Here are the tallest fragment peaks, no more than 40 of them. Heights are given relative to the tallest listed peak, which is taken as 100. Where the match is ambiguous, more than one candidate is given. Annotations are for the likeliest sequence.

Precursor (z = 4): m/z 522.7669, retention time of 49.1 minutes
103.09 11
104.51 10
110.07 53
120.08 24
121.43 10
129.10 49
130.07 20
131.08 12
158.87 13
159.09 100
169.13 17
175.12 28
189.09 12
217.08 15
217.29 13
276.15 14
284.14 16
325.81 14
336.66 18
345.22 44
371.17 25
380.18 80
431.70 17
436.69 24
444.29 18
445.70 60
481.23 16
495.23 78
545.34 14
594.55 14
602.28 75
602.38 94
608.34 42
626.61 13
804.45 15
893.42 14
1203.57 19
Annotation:
175.12	y1
345.22	y3
444.29	y4
545.34	y5
336.66	b6 2+
380.18	b7 2+
445.70	b8 2+
495.23	b9 2+
1203.57	b11
602.28	b11 2+
371.17	b7-H2O 2+
436.69	b8-H2O 2+
284.14	int(PW)
110.07	imm(H)
159.09	imm(W)
Likeliest peptide: RASYGHSMVVDPWGTVVAR (0.99)
Theoretical neutral mass: 2087.0371 Da
Precursor mass error: +0.7 ppm
Share of listed intensity explained: 59%
Cleavages seen: 9 of 18
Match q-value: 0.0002
From protein: Deaminated glutathione amidase (NIT1, Q86X76)
Protein positions: 266-284
Measured neutral mass: 2087.038 Da

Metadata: The sample material stems from Homo sapiens. Enzyme: trypsin. The data come from Q Exactive HF.